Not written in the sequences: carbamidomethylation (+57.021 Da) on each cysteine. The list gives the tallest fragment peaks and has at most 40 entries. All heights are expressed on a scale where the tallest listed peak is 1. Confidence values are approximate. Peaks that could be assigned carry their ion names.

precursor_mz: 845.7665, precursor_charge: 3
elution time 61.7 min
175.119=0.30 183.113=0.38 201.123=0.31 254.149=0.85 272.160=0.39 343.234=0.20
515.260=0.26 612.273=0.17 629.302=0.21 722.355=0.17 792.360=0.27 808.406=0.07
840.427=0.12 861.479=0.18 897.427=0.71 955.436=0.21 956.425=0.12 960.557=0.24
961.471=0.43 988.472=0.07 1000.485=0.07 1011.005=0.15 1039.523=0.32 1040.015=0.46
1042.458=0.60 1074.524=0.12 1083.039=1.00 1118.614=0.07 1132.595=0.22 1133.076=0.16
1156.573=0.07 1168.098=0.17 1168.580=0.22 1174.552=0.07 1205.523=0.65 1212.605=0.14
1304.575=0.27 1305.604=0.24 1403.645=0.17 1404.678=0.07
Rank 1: no reliable match
Neutral mass: 2534.278 Da

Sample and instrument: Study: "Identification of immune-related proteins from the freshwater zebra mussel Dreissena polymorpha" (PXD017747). Origin (species): Dreissena polymorpha. Digestion enzyme: trypsin. Analysis was carried out on Q Exactive HF.